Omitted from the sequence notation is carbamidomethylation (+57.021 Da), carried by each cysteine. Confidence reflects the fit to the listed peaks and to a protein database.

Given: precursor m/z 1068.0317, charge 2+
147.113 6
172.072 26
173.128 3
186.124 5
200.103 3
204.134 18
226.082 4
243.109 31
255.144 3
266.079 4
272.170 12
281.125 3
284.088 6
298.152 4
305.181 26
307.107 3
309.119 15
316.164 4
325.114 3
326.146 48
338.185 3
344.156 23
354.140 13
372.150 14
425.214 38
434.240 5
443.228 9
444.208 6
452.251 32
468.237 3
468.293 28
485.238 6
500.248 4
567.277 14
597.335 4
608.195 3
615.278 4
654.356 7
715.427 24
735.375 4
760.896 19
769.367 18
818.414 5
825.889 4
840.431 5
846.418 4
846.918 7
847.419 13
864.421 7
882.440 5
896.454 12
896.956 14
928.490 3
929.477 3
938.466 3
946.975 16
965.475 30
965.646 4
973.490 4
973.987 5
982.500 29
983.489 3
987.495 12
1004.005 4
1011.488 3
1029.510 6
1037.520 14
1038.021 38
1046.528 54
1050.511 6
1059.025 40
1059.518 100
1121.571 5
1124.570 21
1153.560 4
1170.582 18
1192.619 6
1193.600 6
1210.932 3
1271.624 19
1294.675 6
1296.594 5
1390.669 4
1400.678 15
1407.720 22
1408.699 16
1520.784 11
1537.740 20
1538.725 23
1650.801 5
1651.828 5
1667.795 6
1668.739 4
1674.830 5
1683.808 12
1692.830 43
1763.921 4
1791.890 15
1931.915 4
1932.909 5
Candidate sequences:
- [+43.0058]-QATVGDINTARPGMLDFTGK | 90%
Modified residues: carbamylation on the N-terminus; Elemental formula: C90H147N27O31S; Calculated monoisotopic mass: 2134.0477 Da; Cleavages seen: 15 of 19; Precursor neutral mass: 2134.049 Da; Order taken from the database: N8-T9, P12-L15
Peaks accounted for: y1 = 147.113, b1 = 172.072, y2-H2O = 186.124, y2 = 204.134, b2-NH3 = 226.082, b2 = 243.109, y3 = 305.181, a3 = 316.164, b3-H2O = 326.146, b3 = 344.156, b4-H2O = 425.214, y4-H2O = 434.240, b4 = 443.228, internal DINT = 444.208, y4 = 452.251, b5 = 500.248, y5 = 567.277, b6 = 615.278, y14(2+) = 760.896, y15(2+) = 818.414, y16(2+) = 846.918, y16(2+) 13C = 847.419, y17(2+) = 896.454, y17(2+) 13C = 896.956, y18-NH3(2+) = 938.466, y18(2+) = 946.975, y9 = 965.475, y19-H2O(2+) = 973.490, y19-NH3(2+) = 973.987, y19(2+) = 982.500, precursor-H2O(2+) = 1059.025, precursor-NH3(2+) = 1059.518, y10 = 1121.571, b11-NH3 = 1153.560, b11 = 1170.582, y11 = 1192.619, y13-NH3 = 1390.669, y13 = 1407.720, y14 = 1520.784, y16-H2O = 1674.830, b16 = 1683.808, y16 = 1692.830, y17 = 1791.890, b18 = 1931.915, b18 13C = 1932.909

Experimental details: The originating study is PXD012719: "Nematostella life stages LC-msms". Sampled organism(s): Nematostella vectensis. Digest: trypsin. The peptide ions were fragmented by HCD; the mass spectrometer was Q Exactive.